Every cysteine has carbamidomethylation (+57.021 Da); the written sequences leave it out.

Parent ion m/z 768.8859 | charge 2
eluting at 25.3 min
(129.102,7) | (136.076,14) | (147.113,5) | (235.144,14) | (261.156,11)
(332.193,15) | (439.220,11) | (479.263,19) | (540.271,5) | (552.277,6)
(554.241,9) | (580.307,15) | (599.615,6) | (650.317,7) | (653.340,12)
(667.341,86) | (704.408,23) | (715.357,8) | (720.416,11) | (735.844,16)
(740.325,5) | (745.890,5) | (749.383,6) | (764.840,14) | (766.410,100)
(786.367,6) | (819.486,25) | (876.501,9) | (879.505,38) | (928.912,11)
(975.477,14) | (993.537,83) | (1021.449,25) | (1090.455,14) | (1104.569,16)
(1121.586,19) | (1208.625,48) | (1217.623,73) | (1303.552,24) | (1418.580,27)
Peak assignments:
y1-H2O 129.102
y1 147.113
y2 261.156
y3 332.193
y4 479.263
y5 580.307
y6-NH3 650.317
y12^2+ 653.340
y6 667.341
y7-NH3 749.383
y7 766.410
y9 993.537
y10-NH3 1104.569
y10 1121.586
y11 1208.625
Interpretation: SSGPSQNLVSTFANK (prob. 99%)
Mods: none; Chemical formula: C65H105N19O24; Monoisotopic mass: 1535.7580 Da; Precursor error: -0.5 ppm; Share of listed intensity explained: 52%; Bonds covered: 11 of 14; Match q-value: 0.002; Protein match: Uncharacterized protein (PPAR00522_LOCUS3193, A0A7S0UQX3); Location: 74-88; Specificity: one end was not made by the enzyme; Stretches of unproven order: S1-G3, N7-L8

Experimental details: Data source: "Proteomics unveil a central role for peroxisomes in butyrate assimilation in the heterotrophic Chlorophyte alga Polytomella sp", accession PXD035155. The sample derives from Polytomella sp. SAG 198.80. The sample: strain: SAG 198.80; material: cells; medium: HAP medium with acetate (1 gC/L); time: exponential growth phase. Protease: trypsin. The experiment used Q Exactive HF as its mass spectrometer.